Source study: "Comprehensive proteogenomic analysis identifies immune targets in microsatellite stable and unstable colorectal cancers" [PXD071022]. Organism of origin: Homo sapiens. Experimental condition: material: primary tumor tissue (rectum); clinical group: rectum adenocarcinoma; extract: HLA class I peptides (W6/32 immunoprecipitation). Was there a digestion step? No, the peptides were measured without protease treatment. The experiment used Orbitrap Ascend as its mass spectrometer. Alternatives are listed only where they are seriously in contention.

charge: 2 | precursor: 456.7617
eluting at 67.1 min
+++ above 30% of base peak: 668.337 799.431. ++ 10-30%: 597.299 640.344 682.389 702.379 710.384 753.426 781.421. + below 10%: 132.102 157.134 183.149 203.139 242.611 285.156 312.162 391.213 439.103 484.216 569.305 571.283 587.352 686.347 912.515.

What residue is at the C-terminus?
Leucine or isoleucine (L/I)

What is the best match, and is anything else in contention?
{"LPDRDLAL": "99%"}

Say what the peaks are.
{"132.102": "y1", "183.149": "a2", "203.139": "y2", "391.213": "b7^2", "484.216": "int. PDRD", "569.305": "a5", "587.352": "y5", "597.299": "b5", "668.337": "int. PDRDLA", "682.389": "a6", "702.379": "y6", "710.384": "b6", "753.426": "a7", "781.421": "b7", "799.431": "y7", "912.515": "precursor"}

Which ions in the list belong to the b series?
b5, b6 and b7.

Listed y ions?
y1, y2, y5, y6 and y7.

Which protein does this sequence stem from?
NAD-dependent protein deacylase sirtuin-6 (SIRT6, Q8N6T7), residues 192 to 199.

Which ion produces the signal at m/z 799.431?
m/z 799.431 is assigned as y7, that is, the last 7 residues (PDRDLAL), charge 1+.